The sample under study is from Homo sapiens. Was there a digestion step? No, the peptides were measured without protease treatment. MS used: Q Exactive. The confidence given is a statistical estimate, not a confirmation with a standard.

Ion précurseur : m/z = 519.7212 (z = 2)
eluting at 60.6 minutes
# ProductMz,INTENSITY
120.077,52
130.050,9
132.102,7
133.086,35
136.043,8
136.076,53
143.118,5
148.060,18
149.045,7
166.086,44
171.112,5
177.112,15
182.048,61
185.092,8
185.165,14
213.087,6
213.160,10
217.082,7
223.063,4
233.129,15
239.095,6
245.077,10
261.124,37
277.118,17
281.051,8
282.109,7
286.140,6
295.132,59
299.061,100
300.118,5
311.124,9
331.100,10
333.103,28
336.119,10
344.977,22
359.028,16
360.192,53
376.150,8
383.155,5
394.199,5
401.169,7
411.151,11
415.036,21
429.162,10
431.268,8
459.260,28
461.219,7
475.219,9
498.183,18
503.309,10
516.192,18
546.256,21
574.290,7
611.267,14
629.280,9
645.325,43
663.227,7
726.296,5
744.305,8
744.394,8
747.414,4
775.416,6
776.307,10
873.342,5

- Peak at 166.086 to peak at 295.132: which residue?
  It works out to 129.046, which fits glutamate (E) (residue mass 129.043).

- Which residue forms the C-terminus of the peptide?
  It is phenylalanine (F).

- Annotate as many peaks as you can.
  - y2, 295.132
- y1, 166.086
- b5-H2O, 498.183
- b5, 516.192
- y2-H2O, 277.118
- b6-H2O, 611.267
- b4-H2O, 411.151
- b4, 429.162
- b6, 629.280
- a2, 185.092
- b7, 744.305
- a4, 401.169
- b3-H2O, 282.109
- b2, 213.087
- b8, 873.342
- b7-H2O, 726.296
- b3, 300.118

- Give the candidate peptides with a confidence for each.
  DPSESIDEF (0.99)

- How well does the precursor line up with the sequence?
  Referenced to the computed m/z of 519.7167, the error is +8.6 ppm.

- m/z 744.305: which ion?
  m/z: 744.305 | Ion: b7 | Description: the first 7 residues (DPSESID), charge 1+